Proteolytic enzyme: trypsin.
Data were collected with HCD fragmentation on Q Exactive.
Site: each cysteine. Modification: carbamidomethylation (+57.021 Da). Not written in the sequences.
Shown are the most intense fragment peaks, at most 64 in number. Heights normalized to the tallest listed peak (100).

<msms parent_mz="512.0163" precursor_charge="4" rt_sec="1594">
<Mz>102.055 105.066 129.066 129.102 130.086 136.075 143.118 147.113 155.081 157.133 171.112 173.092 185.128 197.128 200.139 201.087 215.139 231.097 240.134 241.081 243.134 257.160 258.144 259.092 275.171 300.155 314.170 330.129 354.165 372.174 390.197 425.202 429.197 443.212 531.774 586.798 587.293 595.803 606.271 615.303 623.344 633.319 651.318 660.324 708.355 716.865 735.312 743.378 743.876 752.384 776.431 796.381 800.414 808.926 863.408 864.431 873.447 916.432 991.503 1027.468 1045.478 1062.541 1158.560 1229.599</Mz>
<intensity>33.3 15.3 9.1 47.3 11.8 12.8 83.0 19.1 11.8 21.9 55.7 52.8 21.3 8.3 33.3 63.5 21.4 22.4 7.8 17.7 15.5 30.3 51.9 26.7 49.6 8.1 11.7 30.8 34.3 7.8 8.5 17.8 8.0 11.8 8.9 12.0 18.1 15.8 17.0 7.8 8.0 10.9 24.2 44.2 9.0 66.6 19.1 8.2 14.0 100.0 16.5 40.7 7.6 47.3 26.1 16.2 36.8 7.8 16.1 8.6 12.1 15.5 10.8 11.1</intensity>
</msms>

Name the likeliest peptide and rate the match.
{"VAEELALEQAKKESEDQK": "confident, 99%"}

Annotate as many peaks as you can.
147.113 y1, 275.171 y2, 390.197 y3, 606.271 y5, 735.312 y6, 863.408 y7, 991.503 y8, 1062.541 y9, 531.774 y9^2, 595.803 y10^2, 660.324 y11^2, 716.865 y12^2, 752.384 y13^2, 808.926 y14^2, 873.447 y15^2, 171.112 b2, 300.155 b3, 429.197 b4, 129.102 y1-18, 130.086 y1-17, 257.160 y2-18, 258.144 y2-17, 586.798 y10-18^2, 587.293 y10-17^2, 651.318 y11-18^2, 708.355 y12-17^2, 743.378 y13-18^2, 743.876 y13-17^2, 800.414 y14-17^2, 143.118 a2, 157.133 int. LA-28, 173.092 int. AE-28, 185.128 int. LA, 200.139 int. AK, 201.087 int. AE, 215.139 int. EL-28, 231.097 int. EE-28, 241.081 int. EE-18, 243.134 int. EL, 259.092 int. EE, 314.170 int. ELA, 330.129 int. AEE, 354.165 int. EEL-18, 372.174 int. EEL, 443.212 int. AEEL, 102.055 immonium E

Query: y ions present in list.
y1, y2, y3, y5, y6, y7, y8, y9, y10, y11, y12, y13, y14 and y15.